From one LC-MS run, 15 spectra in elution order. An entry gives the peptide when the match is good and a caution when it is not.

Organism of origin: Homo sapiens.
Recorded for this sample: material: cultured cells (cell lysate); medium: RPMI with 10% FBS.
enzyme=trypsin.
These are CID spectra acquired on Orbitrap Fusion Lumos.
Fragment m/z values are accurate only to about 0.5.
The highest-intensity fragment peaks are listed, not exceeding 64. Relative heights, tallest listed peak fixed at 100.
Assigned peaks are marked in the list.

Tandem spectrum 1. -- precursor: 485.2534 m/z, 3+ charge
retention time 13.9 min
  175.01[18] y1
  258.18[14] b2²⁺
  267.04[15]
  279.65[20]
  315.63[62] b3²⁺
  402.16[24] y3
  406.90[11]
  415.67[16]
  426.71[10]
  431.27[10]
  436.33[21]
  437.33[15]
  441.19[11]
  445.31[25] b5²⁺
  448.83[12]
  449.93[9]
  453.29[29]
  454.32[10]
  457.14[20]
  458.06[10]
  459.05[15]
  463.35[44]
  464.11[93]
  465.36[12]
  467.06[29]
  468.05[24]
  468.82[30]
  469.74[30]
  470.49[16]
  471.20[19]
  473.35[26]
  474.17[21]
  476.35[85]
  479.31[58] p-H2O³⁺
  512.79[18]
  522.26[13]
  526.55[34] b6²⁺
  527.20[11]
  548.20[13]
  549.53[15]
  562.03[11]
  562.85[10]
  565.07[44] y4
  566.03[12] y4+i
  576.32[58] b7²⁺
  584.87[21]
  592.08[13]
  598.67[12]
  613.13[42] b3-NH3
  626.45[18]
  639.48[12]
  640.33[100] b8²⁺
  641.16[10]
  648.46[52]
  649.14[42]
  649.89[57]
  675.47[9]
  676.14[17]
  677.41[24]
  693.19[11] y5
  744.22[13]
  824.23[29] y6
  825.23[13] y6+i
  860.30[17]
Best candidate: (tmt)-ERDMQYVQR [99%]
Molecular formula: C58[13C]4H101N18[15N]O19S
Error: +2.6 ppm
Matched intensity: 34%
Measured neutral mass: 1452.738 Da

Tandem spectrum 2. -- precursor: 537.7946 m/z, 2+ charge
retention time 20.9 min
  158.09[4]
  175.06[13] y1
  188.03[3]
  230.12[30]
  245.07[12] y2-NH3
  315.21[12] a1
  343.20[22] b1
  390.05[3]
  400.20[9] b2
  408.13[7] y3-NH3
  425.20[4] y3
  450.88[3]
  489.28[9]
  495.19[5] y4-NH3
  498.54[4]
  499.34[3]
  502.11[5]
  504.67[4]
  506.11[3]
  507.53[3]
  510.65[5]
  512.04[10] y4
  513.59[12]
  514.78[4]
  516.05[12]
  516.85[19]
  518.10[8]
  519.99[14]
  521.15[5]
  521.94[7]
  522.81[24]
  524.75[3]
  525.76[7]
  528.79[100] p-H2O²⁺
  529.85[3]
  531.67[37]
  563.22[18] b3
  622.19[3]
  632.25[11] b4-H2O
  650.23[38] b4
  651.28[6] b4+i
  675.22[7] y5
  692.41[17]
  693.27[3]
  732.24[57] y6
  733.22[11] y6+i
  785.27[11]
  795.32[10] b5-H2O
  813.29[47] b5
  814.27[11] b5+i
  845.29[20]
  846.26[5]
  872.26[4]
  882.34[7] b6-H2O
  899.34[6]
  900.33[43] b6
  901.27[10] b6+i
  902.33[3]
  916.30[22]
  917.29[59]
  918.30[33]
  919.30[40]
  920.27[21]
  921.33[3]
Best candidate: (tmt)-LGYSYSR [99%]
Molecular formula: C46[13C]4H76N11[15N]O14
Error: +3.5 ppm
Matched intensity: 49%
Measured neutral mass: 1073.575 Da

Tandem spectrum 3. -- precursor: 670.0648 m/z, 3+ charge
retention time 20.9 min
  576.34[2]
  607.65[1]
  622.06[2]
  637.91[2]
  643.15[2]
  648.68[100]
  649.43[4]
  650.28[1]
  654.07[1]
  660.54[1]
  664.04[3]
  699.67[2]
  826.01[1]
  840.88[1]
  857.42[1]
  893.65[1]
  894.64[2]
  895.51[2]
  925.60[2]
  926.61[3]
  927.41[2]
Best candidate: (tmt)-QIEQEK(tmt)LASM(ox)K(tmt) [90%]
Molecular formula: C79[13C]12H157N18[15N]3O26S
Error: +4.1 ppm
Matched intensity: 0%
Measured neutral mass: 2007.173 Da

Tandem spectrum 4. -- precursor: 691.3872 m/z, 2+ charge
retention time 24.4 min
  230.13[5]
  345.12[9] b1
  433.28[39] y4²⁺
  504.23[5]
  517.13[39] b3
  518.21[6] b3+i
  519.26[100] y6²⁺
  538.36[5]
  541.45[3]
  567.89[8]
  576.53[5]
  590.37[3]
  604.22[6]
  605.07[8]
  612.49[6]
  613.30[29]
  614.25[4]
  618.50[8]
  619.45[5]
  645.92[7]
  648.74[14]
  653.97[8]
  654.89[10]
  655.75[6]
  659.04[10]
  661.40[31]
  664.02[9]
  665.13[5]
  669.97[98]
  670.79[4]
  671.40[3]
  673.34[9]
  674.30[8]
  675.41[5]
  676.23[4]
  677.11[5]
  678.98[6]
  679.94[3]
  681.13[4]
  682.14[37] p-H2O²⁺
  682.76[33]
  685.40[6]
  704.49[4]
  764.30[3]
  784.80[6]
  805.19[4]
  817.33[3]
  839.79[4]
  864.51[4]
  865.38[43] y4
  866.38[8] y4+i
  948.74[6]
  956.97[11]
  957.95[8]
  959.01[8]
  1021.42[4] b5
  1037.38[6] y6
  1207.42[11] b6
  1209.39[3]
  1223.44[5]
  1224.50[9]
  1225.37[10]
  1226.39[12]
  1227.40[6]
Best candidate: (tmt)-DGDK(tmt)FWR [65%]
Measured neutral mass: 1380.760 Da

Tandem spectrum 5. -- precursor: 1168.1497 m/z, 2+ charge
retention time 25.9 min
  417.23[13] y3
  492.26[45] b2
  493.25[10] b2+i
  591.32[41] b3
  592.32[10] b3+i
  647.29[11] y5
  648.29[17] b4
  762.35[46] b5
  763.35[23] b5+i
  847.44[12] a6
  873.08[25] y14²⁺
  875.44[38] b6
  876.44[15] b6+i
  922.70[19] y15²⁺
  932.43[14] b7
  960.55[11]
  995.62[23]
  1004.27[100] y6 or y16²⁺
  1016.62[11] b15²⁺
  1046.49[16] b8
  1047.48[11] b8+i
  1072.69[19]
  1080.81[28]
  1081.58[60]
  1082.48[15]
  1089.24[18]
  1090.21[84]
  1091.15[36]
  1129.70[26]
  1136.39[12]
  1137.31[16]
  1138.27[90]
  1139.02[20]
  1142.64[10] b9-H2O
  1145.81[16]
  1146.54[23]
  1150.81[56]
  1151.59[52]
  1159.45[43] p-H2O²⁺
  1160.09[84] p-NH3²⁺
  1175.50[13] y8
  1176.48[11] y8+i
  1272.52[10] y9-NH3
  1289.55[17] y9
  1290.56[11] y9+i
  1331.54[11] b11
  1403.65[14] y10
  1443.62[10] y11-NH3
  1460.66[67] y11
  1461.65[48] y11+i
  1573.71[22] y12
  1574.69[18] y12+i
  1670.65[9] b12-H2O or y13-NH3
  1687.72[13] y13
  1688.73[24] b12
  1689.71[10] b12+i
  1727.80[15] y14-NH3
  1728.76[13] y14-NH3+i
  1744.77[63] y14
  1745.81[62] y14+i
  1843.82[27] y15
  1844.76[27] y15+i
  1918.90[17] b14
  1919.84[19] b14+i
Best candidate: (tmt)-VYVGNLGNNGNK(tmt)TELER [99%]
Molecular formula: C95[13C]8H169N27[15N]2O32
Error: +6.5 ppm
Matched intensity: 66%
Measured neutral mass: 2334.285 Da

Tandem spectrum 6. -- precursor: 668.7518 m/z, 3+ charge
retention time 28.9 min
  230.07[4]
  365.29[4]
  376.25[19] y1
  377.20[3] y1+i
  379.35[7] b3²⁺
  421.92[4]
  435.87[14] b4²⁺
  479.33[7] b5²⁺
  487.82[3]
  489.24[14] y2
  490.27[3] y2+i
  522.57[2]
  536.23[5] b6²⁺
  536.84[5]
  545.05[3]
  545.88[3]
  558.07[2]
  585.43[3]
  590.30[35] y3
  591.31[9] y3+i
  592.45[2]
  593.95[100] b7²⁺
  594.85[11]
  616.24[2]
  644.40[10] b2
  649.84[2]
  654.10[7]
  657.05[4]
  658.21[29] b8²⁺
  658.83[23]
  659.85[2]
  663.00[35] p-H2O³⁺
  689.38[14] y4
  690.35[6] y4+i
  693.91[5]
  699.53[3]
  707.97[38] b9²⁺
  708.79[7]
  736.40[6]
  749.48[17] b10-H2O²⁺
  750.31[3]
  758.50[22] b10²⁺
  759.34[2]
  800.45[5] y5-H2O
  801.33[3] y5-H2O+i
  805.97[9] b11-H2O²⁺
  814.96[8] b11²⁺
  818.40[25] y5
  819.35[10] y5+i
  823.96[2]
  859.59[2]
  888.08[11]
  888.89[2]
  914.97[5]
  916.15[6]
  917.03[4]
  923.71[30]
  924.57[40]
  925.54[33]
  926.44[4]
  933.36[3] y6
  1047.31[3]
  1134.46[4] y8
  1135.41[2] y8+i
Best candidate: (tmt)-GK(tmt)LLSNDEVTIK(tmt) [99%]
Molecular formula: C81[13C]12H161N18[15N]3O26
Error: +5.0 ppm
Matched intensity: 64%
Measured neutral mass: 2003.234 Da

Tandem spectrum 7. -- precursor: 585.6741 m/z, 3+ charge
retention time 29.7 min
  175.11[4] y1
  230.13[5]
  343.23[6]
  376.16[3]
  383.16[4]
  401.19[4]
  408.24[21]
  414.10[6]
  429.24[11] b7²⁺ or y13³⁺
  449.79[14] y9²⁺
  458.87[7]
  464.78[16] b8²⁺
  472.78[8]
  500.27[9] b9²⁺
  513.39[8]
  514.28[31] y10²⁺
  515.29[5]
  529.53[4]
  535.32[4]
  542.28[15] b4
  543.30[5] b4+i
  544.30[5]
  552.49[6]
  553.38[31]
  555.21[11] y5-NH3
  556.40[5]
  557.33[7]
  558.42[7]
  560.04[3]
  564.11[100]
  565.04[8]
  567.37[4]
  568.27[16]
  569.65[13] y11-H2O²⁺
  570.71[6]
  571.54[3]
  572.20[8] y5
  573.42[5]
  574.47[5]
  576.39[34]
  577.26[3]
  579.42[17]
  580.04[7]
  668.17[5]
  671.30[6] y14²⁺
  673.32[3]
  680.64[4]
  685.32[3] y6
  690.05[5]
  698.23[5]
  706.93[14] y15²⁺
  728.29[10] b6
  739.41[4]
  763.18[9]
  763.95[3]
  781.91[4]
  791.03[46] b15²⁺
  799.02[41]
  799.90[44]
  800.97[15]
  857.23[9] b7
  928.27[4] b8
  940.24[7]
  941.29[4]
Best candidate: (tmt)-LAGAGEEAAAIGALRR [99%]
Molecular formula: C72[13C]4H132N23[15N]O23
Error: +0.2 ppm
Matched intensity: 31%
Measured neutral mass: 1754.000 Da

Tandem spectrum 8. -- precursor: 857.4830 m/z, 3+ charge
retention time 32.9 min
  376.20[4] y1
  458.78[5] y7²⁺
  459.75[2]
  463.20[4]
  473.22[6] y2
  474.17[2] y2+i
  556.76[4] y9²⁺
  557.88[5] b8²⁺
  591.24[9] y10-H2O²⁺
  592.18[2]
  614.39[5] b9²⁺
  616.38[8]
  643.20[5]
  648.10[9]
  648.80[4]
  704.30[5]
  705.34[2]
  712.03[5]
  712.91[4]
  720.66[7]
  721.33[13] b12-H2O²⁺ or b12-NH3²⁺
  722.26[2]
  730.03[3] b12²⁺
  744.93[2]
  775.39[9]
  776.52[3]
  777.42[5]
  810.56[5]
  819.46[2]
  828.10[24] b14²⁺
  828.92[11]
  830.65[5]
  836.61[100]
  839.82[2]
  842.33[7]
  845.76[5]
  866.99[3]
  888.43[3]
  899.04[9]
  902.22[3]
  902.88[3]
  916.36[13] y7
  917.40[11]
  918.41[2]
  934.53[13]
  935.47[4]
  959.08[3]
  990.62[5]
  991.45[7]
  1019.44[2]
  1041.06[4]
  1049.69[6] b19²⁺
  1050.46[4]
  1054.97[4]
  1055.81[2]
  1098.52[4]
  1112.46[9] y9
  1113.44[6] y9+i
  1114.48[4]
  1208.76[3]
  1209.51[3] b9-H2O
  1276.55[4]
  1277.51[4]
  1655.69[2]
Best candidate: (tmt)-THLAYALDLGSSPVPSSTAPK(tmt) [90%]
Molecular formula: C110[13C]8H190N26[15N]2O35
Error: +4.4 ppm
Matched intensity: 26%
Measured neutral mass: 2569.427 Da

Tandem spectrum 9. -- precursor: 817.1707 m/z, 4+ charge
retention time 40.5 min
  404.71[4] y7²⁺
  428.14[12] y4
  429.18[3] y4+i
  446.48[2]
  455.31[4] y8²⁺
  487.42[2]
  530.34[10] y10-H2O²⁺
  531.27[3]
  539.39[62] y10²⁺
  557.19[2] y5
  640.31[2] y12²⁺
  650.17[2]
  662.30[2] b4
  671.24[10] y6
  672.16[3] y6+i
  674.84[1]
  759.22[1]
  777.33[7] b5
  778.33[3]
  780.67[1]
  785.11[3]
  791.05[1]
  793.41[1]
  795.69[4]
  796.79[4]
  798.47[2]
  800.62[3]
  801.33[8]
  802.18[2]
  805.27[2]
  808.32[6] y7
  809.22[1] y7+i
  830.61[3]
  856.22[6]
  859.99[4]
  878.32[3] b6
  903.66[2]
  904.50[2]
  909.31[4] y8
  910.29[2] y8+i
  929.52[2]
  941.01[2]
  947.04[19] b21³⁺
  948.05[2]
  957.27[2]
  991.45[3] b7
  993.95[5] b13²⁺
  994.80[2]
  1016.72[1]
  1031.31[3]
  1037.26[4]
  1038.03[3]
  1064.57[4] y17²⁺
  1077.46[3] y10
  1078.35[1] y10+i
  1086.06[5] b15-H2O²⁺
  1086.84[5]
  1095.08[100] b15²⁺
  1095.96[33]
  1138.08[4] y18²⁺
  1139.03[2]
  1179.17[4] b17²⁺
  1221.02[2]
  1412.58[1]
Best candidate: (tmt)-STLMDTLFNTK(tmt)FESDPATHNEPGVR [99%]
Molecular formula: C137[13C]8H227N35[15N]2O46S
Error: +1.4 ppm
Matched intensity: 69%
Measured neutral mass: 3264.654 Da

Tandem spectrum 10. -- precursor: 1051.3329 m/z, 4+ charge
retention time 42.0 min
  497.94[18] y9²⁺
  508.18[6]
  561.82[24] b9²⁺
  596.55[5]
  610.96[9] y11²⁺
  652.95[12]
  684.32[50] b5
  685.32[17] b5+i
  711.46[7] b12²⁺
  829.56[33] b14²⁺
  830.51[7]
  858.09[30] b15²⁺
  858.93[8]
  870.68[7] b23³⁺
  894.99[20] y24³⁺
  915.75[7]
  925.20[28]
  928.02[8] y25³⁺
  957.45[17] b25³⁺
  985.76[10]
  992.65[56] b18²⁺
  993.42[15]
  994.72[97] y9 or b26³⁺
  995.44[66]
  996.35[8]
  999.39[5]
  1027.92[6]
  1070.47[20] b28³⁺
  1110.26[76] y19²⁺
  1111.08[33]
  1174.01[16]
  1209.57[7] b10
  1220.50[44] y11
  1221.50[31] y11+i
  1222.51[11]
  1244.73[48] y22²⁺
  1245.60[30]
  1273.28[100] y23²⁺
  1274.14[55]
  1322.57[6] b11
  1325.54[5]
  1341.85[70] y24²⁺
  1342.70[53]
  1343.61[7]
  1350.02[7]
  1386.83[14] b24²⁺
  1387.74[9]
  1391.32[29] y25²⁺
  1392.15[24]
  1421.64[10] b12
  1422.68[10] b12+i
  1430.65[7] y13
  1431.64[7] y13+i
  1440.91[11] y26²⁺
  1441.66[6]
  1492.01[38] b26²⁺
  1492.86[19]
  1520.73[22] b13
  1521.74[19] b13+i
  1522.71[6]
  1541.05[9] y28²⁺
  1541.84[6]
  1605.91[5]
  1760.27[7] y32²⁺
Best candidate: (ac)-AAAAK(tmt)PNNLSLVVHGPGDLRLENYPIPEPGPNEVLLR [90%]
Molecular formula: C186[13C]4H306N51[15N]O55
Error: +4.1 ppm
Matched intensity: 67%
Measured neutral mass: 4201.302 Da

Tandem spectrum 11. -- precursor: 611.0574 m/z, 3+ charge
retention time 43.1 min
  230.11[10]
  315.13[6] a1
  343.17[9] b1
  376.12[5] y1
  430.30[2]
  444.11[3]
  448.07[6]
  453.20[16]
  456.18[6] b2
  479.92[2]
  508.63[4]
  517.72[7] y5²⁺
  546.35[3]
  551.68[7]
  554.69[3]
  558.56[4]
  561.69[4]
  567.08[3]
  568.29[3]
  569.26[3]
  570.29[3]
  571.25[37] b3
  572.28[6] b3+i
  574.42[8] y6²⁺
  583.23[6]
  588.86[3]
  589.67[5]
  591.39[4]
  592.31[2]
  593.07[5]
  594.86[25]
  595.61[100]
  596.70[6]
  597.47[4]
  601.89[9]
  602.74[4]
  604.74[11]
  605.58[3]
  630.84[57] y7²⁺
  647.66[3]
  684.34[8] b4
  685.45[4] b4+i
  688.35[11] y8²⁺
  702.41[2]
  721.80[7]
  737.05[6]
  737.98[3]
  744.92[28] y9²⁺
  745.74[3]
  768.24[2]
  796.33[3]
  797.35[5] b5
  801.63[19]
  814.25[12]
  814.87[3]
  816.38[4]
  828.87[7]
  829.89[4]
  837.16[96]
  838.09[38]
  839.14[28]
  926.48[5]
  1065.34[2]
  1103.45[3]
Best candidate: (tmt)-LLDLLK(tmt)GDEK(tmt) [98%]
Molecular formula: C75[13C]12H150N15[15N]3O23
Error: +3.8 ppm
Matched intensity: 28%
Measured neutral mass: 1830.150 Da

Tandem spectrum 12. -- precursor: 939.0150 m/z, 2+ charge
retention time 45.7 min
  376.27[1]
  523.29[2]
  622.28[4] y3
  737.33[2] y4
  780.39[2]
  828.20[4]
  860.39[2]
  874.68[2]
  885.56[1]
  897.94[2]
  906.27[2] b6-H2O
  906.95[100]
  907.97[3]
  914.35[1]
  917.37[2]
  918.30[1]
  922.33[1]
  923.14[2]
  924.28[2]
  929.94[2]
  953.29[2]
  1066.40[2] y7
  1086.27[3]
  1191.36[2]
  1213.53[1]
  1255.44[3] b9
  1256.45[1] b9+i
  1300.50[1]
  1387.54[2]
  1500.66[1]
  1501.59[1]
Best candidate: (tmt)-M(ox)LSSFLSEDVFK(tmt) [90%]
Molecular formula: C80[13C]8H139N15[15N]2O25S
Error: +5.1 ppm
Matched intensity: 9%
Measured neutral mass: 1876.015 Da

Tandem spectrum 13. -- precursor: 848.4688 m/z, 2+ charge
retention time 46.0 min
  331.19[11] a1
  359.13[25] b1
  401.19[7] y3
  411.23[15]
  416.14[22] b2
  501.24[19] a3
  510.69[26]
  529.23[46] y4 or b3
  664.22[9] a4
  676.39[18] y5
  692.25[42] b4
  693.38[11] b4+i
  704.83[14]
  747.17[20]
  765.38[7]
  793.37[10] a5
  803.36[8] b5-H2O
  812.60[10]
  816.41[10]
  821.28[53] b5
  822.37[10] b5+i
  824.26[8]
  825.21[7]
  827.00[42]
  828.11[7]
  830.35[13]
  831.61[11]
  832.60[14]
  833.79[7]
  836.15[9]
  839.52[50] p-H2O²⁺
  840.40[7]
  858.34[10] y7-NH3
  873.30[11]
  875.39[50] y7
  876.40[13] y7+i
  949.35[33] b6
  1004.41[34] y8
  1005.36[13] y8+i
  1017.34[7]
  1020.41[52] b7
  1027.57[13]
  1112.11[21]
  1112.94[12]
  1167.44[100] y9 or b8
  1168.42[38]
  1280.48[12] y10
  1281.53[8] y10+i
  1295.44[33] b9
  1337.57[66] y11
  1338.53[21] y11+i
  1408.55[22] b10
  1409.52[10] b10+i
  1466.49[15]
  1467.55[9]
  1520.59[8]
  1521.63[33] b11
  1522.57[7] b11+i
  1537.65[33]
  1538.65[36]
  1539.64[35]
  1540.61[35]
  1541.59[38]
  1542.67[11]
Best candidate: (tmt)-EGLYEQAFQLLR [99%]
Molecular formula: C75[13C]4H123N18[15N]O22
Error: +2.1 ppm
Matched intensity: 61%
Measured neutral mass: 1694.923 Da

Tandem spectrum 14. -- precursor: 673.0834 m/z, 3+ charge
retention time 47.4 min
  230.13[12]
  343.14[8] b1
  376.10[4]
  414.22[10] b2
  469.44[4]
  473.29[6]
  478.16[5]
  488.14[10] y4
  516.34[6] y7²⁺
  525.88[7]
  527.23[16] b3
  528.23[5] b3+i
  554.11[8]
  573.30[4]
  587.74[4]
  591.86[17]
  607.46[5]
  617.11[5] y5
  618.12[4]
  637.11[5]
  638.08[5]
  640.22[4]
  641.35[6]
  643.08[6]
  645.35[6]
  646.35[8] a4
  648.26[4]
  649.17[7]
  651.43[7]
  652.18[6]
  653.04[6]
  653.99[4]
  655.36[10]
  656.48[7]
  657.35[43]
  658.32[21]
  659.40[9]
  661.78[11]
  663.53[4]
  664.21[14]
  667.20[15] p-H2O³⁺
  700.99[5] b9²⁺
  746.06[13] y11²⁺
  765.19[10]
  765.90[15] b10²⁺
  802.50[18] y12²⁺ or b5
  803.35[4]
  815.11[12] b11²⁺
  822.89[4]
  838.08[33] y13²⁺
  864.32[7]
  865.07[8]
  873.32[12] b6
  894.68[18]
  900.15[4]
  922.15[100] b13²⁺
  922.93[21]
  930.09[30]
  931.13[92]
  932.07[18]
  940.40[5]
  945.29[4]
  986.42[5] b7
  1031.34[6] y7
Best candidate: (tmt)-LALFQAIGK(tmt)EVVDR [99%]
Molecular formula: C87[13C]8H159N21[15N]2O24
Error: +7.2 ppm
Matched intensity: 38%
Measured neutral mass: 2016.228 Da

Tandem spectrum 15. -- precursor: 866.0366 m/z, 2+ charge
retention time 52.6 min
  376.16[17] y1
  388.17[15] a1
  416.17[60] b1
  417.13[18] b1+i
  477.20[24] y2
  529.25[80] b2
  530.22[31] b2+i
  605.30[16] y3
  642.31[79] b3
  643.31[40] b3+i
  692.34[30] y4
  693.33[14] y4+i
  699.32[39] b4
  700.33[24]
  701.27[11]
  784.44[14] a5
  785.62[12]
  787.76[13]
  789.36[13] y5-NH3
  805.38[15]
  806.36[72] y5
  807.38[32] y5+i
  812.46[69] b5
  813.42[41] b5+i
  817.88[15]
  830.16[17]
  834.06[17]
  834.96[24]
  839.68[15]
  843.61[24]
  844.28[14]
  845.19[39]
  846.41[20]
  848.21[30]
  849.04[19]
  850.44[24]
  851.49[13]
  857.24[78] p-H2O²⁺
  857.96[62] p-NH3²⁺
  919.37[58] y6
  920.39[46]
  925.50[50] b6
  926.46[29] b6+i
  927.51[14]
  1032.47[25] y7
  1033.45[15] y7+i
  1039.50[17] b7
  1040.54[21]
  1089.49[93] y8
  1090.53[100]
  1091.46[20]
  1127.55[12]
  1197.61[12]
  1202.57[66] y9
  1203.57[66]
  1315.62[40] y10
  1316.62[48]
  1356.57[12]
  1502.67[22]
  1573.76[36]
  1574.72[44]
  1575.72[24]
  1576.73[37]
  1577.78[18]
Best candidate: (tmt)-WLLGLLNSQTK(tmt) [99%]
Molecular formula: C75[13C]8H137N17[15N]2O20
Error: +5.2 ppm
Matched intensity: 59%
Measured neutral mass: 1730.059 Da